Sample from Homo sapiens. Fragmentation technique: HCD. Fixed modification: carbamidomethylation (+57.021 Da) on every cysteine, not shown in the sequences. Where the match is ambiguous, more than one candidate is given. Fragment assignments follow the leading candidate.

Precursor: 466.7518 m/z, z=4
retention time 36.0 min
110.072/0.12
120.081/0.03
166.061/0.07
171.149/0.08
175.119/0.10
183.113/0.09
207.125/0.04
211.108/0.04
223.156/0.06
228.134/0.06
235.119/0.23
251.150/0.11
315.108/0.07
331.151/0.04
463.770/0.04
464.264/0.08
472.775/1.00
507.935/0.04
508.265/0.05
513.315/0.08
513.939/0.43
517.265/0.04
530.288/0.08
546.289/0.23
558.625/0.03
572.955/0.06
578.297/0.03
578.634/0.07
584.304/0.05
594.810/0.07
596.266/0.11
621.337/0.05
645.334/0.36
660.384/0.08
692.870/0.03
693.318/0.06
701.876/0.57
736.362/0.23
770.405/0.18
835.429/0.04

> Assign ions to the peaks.
- 472.775: y7^2
- 701.876: y11^2
- 513.939: y12^3
- 645.334: y10^2
- 546.289: y13^3
- 235.119: int PH
- 770.405: y12^2
- 110.072: immonium H
- 251.150: int HL
- 175.119: y1
- 660.384: y5
- 513.315: y4
- 464.264: y7-NH3^2
- 530.288: y8^2
- 594.810: y9^2
- 693.318: int PHLTED
- 228.134: b2
- 223.156: int HL-CO
- 584.304: y14^3
- 207.125: int PH-CO
- 211.108: b2-NH3
- 120.081: immonium F
- 692.870: y11-H2O^2
- 578.297: int PHLTE

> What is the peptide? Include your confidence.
{"INPHLTEDQRFPQLR": 0.99}

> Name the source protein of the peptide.
RNA-binding protein NOB1 (NOB1, Q9ULX3), residues 336 to 350.

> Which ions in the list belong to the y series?
y1, y4, y5, y7, y8, y9, y10, y11, y12, y13 and y14.

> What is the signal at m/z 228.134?
The identity of the m/z 228.134 peak is b2: the first 2 residues (IN), charge 1+.